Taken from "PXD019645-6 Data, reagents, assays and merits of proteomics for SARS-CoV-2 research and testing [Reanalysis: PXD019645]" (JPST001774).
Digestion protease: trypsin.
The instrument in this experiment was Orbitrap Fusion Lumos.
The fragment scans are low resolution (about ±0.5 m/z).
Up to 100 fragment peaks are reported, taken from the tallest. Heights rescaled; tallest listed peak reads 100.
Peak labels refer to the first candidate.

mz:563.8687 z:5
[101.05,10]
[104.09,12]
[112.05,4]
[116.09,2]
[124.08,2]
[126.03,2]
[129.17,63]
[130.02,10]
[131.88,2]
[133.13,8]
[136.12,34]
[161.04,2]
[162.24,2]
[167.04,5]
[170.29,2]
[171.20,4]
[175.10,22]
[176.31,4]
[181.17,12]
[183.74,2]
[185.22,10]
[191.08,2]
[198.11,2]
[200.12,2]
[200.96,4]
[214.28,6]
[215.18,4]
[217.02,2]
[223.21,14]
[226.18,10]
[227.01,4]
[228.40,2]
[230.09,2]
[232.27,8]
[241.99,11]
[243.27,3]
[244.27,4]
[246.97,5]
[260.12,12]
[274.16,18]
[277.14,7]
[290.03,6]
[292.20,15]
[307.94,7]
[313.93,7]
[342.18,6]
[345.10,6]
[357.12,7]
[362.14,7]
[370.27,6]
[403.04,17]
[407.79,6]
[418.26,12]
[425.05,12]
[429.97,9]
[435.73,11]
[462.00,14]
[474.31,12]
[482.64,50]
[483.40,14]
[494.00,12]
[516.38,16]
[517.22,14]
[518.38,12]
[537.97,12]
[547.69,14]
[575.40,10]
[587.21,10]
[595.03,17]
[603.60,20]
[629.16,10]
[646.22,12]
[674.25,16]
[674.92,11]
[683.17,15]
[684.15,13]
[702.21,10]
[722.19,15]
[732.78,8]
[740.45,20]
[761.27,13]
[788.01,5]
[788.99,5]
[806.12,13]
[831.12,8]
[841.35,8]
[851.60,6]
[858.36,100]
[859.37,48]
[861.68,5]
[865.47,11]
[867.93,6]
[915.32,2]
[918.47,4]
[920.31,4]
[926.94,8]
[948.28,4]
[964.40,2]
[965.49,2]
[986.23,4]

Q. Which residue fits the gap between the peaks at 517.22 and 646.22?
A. The peaks are 129.00 apart, matching glutamate (E) with residue mass 129.04.

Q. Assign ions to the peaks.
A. 101.05 a1, 104.09 immonium M, 129.17 b2(2+), 136.12 immonium Y, 175.10 y1, 274.16 y2, 482.64 b8(2+), 494.00 y12(3+) or y8(2+), 517.22 y4, 575.40 y9(2+), 646.22 y5, 740.45 y12(2+), 761.27 y6, 806.12 y13(2+), 841.35 y7-17, 858.36 y7, 859.37 y7 iso1, 865.47 b7, 964.40 b8

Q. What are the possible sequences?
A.
1) KKNGNYC(+57.02)VLQMDQSYKPDENEVR, 99%

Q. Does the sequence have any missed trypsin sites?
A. 2 missed, following K1 and K2.

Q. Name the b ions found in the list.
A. b2, b7 and b8.